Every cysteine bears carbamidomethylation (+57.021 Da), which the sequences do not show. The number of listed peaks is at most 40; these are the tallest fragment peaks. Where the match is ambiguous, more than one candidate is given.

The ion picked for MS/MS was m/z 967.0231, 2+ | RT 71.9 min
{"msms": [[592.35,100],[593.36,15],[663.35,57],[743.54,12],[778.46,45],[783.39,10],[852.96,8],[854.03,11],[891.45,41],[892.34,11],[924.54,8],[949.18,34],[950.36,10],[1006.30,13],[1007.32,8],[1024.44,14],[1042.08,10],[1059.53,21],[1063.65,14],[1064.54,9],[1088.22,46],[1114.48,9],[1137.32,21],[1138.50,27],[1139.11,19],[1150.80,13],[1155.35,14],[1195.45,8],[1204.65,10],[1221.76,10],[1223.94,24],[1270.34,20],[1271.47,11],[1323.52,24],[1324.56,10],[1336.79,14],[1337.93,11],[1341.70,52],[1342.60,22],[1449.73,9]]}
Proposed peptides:
  SSPVIIDASTAIDAPSNLR[+6.0201]: 99%
Modified residues: a heavy SILAC label on R19 | Elemental formula: C76[13C]6H139N23O30 | Calculated mass: 1932.0259 Da | Bonds covered: 9 of 18 | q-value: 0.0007 | Organism: Mus musculus | Order not fixed by the main ion series: S1-I5, T10-A11, P15-R19
Fragment ions:
ion	m/z
y5+	592.35
y6+	663.35
y7+	778.46
y8+	891.45
y10+	1063.65
y11+	1150.80
y12+	1221.76
y13+	1336.79
y14+	1449.73
b8+	783.39
b14+	1341.70
y12-NH3+	1204.65
b11-H2O+	1024.44
y5+ M+1	593.36
y8+ M+1	892.34
y10+ M+1	1064.54
y13+ M+1	1337.93
b14+ M+1	1342.60

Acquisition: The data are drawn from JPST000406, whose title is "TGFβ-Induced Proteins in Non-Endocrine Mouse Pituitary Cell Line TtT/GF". Sample source (organism): Mus musculus. Sample details: strain: TtT/GF; material: cultured cells; silac mix: vehicle (light) and SB431542 TGFβ receptor I inhibitor (heavy); fraction: fraction 3. Enzyme used for proteolysis: trypsin. The instrument used was LTQ Orbitrap. Fragments were measured at unit resolution, so match them within 0.5 m/z.